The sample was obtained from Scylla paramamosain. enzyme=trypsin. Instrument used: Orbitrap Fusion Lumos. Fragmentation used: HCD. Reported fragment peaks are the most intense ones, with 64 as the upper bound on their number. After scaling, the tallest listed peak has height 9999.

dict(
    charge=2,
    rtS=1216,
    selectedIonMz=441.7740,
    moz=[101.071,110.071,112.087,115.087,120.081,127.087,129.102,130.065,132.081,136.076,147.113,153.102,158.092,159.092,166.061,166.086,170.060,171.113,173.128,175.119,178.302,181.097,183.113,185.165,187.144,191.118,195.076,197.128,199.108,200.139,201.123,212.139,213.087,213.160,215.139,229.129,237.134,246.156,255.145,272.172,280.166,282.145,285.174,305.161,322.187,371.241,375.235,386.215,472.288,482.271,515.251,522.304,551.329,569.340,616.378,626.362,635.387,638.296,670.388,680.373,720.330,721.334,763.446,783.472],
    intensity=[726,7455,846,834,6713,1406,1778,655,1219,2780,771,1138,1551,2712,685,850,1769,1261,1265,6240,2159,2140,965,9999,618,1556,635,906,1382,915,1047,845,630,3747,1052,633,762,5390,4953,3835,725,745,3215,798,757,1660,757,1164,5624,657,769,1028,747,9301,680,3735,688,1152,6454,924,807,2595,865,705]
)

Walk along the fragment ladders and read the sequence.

Precursor m/z 441.7740 at 2+ works out to 881.533 Da neutral mass.

y ions read from the C-terminal end; the starting point is water plus a proton (19.018):
y1 175.119: +156.101 = R
y2 272.172: +97.053 = P
y3 371.241: +99.069 = V
y4 472.288: +101.047 = T
y5 569.340: +97.052 = P
y6 670.388: +101.048 = T
y7 783.472: +113.084 = L/I
From the final y ion to the whole peptide (MH+): 99.07 = V

Answer: the peptide is VITPTVPR, with calculated mass 881.533 Da. The ladders do not distinguish L from I.

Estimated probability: 99%
Peak assignments: 112.09 is Imm-R-NH3, 158.09 is y1-NH3, 171.11 is int(TP-CO), 173.13 is int(TV-CO), 175.12 is y1, 181.10 is int(TP-H2O), 183.11 is int(TV-H2O), 185.17 is a2, 187.14 is int(IT-CO), 197.13 is int(VP), 199.11 is int(TP), 201.12 is int(TV), 213.16 is b2, 215.14 is int(IT), 255.15 is y2-NH3, 272.17 is y2, 285.17 is y5++, 371.24 is y3, 472.29 is y4, 551.33 is y5-H2O, 569.34 is y5, 670.39 is y6, 783.47 is y7